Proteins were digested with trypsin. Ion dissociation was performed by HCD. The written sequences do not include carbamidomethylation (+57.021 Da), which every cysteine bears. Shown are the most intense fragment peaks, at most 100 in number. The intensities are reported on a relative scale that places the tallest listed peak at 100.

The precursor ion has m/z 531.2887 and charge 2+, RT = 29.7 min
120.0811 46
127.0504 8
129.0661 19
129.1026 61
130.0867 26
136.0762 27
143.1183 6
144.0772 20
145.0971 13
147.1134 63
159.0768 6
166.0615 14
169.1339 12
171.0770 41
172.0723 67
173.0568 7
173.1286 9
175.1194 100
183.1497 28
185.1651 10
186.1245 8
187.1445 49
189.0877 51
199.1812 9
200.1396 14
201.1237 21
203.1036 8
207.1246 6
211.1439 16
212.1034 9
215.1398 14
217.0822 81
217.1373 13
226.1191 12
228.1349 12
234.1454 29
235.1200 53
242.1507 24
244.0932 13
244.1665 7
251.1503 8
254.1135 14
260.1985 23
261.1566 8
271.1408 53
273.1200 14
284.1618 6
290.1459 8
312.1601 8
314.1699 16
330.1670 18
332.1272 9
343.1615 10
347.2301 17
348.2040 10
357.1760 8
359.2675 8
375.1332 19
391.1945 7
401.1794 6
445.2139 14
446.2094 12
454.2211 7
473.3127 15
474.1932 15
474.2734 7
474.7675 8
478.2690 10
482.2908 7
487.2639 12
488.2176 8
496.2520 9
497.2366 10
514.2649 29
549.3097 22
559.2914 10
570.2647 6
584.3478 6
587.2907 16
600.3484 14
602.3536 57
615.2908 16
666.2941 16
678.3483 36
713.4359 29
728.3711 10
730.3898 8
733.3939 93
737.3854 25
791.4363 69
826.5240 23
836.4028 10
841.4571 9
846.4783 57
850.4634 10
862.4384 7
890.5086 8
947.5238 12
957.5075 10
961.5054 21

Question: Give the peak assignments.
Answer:
| m/z | ion |
|---|---|
| 791.4363 | y7 |
| 172.0723 | b2 |
| 147.1134 | y1 |
| 129.1026 | y1-H2O |
| 271.1408 | b3 |
| 678.3483 | y6 |
| 234.1454 | y2 |
| 130.0867 | y1-NH3 |
| 549.3097 | y5 |
| 144.0772 | a2 |
| 347.2301 | y3 |
| 314.1699 | LEA internal |
| 254.1135 | b3-NH3 |
| 445.2139 | LEAM internal |
| 947.5238 | y9 |
| 478.2690 | y4 |
| 332.1272 | EAM internal |
| 890.5086 | y8 |

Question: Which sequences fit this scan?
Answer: NGVLEAMISK
Estimated confidence: secure, 99%
Probably co-isolated: TDLMENVIK, charge 2, m/z 531.78; its peaks: b2 217.0822, y2 260.1985, b3 330.1670, y3 359.2675, y4 473.3127, y5 602.3536, y6 733.3939, y7 846.4783, y8 961.5054